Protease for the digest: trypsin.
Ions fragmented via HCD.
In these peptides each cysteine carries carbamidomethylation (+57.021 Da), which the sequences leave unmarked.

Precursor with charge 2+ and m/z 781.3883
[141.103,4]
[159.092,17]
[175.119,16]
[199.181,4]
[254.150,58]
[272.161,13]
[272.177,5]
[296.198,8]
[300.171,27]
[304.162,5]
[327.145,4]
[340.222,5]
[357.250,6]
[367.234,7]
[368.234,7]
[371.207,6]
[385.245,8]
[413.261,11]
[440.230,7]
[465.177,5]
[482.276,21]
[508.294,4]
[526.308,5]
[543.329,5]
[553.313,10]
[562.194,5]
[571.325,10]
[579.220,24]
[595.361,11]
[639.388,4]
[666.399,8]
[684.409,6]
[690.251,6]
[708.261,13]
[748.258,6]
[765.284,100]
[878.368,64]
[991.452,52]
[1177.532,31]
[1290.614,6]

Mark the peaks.
175.12	y(1) +R
304.16	y(2) +E
579.22	y(4) +N(+0.98)C
708.26	y(5) +E
765.28	y(6) +G
878.37	y(7) +I
991.45	y(8) +L
1177.53	y(9) +W
1290.61	y(10) +L
272.16	b(3) +ASI
385.25	b(4) +L
571.33	b(5) +W
684.41	b(6) +L
562.19	y(4)-NH3
690.25	y(5)-H2O
748.26	y(6)-NH3
254.15	b(3)-H2O
367.23	b(4)-H2O
553.31	b(5)-H2O
666.40	b(6)-H2O
357.25	a(4)
543.33	a(5)
272.18	internal LW-CO
300.17	internal LW
159.09	imm(W)

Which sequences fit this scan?
* ASILWLIGEN(+0.98)CER, probability 0.99

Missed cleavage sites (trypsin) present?
None present.